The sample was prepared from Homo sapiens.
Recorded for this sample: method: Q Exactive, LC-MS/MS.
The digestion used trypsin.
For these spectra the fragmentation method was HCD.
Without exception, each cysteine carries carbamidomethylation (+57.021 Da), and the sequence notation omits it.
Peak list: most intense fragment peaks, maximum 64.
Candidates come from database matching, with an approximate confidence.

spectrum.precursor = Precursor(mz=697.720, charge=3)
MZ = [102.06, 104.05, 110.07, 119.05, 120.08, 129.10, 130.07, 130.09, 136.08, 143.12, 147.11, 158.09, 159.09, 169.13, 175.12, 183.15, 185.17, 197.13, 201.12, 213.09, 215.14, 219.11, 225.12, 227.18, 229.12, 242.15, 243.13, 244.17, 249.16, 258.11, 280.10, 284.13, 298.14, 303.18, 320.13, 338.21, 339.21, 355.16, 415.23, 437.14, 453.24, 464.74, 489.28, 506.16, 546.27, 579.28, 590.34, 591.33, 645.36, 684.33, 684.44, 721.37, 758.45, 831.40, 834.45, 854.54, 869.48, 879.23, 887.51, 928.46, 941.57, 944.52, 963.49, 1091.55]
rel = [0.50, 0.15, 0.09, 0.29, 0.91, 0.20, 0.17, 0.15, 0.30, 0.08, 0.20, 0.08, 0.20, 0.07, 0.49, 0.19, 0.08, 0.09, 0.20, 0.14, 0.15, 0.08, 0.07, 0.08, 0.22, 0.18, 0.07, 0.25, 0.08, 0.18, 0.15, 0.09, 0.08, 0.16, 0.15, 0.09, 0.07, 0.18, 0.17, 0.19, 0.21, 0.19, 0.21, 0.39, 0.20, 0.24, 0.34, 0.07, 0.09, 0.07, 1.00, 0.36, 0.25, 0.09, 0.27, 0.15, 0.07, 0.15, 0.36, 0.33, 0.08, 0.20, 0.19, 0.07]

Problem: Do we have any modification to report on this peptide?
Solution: No reportable modification.

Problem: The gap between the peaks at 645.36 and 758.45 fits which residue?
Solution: The two peaks differ by 113.09; this matches leucine or isoleucine (L/I), residue mass 113.08.

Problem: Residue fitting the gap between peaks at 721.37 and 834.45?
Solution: The observed gap, 113.08, agrees with the residue mass of leucine or isoleucine (L/I), 113.08.

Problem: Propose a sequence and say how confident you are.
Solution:
- HPSLPLLELQEIMTSVAGR: 99%

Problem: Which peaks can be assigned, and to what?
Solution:
| m/z | ion |
|---|---|
| 175.12 | y1 |
| 303.18 | y3 |
| 489.28 | y5 |
| 590.34 | y6 |
| 721.37 | y7 |
| 834.45 | y8 |
| 963.49 | y9 |
| 1091.55 | y10 |
| 546.27 | y10^2+ |
| 645.36 | b6 |
| 758.45 | b7 |
| 887.51 | b8 |
| 158.09 | y1-17 |
| 869.48 | b8-18 |
| 102.06 | immonium E |
| 104.05 | immonium M |
| 110.07 | immonium H |

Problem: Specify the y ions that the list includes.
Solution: y1, y3, y5, y6, y7, y8, y9 and y10.

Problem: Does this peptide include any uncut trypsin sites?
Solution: The peptide contains none.

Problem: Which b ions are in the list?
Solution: b6, b7 and b8.